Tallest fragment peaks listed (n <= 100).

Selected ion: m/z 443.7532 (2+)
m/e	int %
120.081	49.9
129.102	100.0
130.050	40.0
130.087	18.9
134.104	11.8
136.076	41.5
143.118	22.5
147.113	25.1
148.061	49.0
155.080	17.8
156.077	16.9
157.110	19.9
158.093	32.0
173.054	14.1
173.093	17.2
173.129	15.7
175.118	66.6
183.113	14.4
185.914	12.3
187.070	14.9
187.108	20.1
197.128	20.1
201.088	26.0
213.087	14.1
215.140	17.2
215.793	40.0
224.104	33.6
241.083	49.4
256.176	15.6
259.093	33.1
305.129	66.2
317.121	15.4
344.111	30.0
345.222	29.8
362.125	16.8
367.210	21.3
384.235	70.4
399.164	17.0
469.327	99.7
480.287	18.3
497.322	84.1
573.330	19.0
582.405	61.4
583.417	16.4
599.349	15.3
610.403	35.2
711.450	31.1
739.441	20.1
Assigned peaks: 148.06 (y1 +E), 256.18 (b2 +RV), 384.24 (b3 +Q), 497.32 (b4 +L), 610.40 (b5 +L), 739.44 (b6 +E), 130.05 (y1-H2O), 259.09 (y2-H2O), 367.21 (b3-NH3), 480.29 (b4-NH3), 469.33 (a4), 582.41 (a5), 711.45 (a6)
Rank 1: RVQLLEE (0.95)
Precursor error: -0.2 ppm
Residues the ladder does not order: R1-V2

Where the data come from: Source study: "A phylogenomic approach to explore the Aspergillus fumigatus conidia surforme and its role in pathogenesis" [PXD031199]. Sample conditions: material: conidial surface peptides (trypsin shaving); medium: potato dextrose agar. Proteolysis: trypsin. These spectra were measured on Q Exactive HF.